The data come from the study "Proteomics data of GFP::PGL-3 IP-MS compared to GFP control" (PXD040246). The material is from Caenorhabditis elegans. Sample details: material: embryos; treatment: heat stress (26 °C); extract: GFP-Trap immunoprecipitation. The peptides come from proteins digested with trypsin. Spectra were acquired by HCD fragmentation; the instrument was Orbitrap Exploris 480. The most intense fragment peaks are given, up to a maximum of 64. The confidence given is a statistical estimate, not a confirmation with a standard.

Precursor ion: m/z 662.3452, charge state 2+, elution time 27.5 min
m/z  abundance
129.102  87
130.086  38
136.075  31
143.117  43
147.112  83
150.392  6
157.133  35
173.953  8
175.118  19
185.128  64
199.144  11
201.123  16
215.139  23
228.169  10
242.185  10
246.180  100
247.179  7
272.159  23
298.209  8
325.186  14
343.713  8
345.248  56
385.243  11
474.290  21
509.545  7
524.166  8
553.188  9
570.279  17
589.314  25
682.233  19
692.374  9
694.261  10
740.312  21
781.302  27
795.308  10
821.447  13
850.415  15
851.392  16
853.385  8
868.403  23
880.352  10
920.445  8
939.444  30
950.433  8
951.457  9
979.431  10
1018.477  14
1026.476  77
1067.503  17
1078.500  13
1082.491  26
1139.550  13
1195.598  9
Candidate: LAISAKC(+47.98)DEVVK - 0.90
Chemical formula: C55H98N14O21S; Error: +0.5 ppm; Matched intensity: 67%; Backbone bonds with an ion: 10 of 11; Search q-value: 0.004; Species: Caenorhabditis elegans; Order taken from the database: L1-A2
Ion assignments: 147.112 = y1 | 246.180 = y2 | 345.248 = y3 | 474.290 = y4 | 589.314 = y5 | 740.312 = y6 | 868.403 = y7 | 939.444 = y8 | 1026.476 = y9 | 1139.550 = y10 | 570.279 = y10^2 | 185.128 = b2 | 298.209 = b3 | 385.243 = b4 | 979.431 = b9 | 1078.500 = b10 | 129.102 = y1-H2O | 130.086 = y1-NH3 | 228.169 = y2-H2O | 851.392 = y7-NH3 | 157.133 = a2 | 199.144 = internal VV | 201.123 = internal IS | 272.159 = internal AIS | 524.166 = internal KC(+47.98)DE